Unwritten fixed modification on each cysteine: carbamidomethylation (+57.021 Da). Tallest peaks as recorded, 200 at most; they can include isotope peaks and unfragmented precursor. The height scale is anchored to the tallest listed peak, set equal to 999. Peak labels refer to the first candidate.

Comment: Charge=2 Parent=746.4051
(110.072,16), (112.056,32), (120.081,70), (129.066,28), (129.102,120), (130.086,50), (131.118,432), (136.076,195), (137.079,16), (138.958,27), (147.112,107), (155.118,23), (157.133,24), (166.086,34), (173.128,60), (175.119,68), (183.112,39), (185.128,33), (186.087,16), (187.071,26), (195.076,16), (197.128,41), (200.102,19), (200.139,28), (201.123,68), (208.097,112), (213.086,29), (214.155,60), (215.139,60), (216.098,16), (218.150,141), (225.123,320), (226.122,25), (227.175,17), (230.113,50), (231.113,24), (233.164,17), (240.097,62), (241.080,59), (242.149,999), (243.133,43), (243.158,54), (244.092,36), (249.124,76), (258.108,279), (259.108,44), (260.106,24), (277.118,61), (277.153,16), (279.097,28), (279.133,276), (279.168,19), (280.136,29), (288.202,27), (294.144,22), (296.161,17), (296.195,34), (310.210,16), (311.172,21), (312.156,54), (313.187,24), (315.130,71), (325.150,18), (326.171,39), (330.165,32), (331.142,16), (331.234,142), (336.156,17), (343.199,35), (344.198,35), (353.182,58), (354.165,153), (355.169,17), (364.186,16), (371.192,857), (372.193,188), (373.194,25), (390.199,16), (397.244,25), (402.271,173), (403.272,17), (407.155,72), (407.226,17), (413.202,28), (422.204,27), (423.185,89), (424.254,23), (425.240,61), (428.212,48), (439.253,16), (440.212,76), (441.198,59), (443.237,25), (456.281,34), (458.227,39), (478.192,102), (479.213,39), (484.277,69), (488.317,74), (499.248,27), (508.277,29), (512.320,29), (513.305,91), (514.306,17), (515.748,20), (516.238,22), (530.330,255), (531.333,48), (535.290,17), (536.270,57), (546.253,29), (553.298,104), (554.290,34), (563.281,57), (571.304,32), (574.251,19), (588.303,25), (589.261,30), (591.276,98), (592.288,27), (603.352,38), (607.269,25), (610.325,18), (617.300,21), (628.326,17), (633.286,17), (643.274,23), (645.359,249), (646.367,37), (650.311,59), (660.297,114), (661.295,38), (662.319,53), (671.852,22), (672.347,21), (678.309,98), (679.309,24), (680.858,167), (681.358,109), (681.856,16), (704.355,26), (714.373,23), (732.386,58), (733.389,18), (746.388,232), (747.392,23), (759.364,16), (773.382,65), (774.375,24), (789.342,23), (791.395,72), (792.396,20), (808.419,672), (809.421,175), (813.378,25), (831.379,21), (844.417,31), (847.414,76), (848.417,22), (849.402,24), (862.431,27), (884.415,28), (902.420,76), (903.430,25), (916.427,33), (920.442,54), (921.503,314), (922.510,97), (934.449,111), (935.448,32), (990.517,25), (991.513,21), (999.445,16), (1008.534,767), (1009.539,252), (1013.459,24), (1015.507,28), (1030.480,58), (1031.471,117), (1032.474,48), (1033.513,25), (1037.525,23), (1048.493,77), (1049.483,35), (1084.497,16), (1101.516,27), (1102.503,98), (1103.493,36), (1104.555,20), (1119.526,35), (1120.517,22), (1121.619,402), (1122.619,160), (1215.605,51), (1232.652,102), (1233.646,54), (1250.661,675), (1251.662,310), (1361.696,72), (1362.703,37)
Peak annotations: 147.112 [y1], 218.150 [y2], 331.234 [y3], 402.271 [y4], 530.330 [y5], 645.359 [y6], 808.419 [y7], 921.503 [y8], 1008.534 [y9], 1121.619 [y10], 1250.661 [y11], 242.149 [b2], 371.192 [b3], 484.277 [b4], 571.304 [b5], 129.102 [y1-18], 130.086 [y1-17], 200.139 [y2-18], 201.123 [y2-17], 513.305 [y5-17], 628.326 [y6-17], 791.395 [y7-17], 990.517 [y9-18], 1232.652 [y11-18], 1361.696 [y12-17], 680.858 [y12-18^2], 225.123 [b2-17], 353.182 [b3-18], 354.165 [b3-17], 553.298 [b5-18], 214.155 [a2], 343.199 [a3], 456.281 [a4], 157.133 [int(AL-28)], 185.128 [int(AL)], 200.102 [int(QA)], 215.139 [int(EL-28)], 216.098 [int(DQ-28)], 230.113 [int(QE-28)], 240.097 [int(QE-18)], 243.133 [int(EL)], 244.092 [int(DQ)], 258.108 [int(QE)], 277.153 [int(IY)], 279.097 [int(YD)], 312.156 [int(ELS-18)], 313.187 [int(QAL)], 315.130 [int(DQA)], 330.165 [int(ELS)], 364.186 [int(SIY)], 407.155 [int(YDQ)], 428.212 [int(DQAL)], 458.227 [int(QELS)], 478.192 [int(YDQA)], 479.213 [int(SIYD)], 136.076 [immonium Y], 137.079 [immonium Y+i], 355.169 [b3-17+i], 372.193 [b3+i], 373.194 [b3+2i], 403.272 [y4+i], 514.306 [y5-17+i], 531.333 [y5+i], 646.367 [y6+i], 681.358 [y12-18^2+i], 681.856 [y12-18^2+2i], 792.396 [y7-17+i], 809.421 [y7+i], 922.510 [y8+i], 991.513 [y9-18+i], 1009.539 [y9+i], 1122.619 [y10+i], 1233.646 [y11-18+i], 1251.662 [y11+i], 1362.703 [y12-17+i]
Possible sequences:
#1 IQELSIYDQALAK (prob. 0.99)
Mass error: -1.6 ppm | Intensity explained: 65% | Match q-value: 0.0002 | Protein: Deoxyribose-phosphate aldolase (deoC, D8DXN3) | Location: 25-37 | Organism: Segatella baroniae | Neutral mass: 1490.796 Da | Order not shown by the fragments: I1-Q2

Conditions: Sample source (organism): Segatella baroniae B14. The sample: strain: B14; material: cells; medium: M2-B. Digestion enzyme: trypsin. MS instrument: Q Exactive HF | fragmentation: HCD.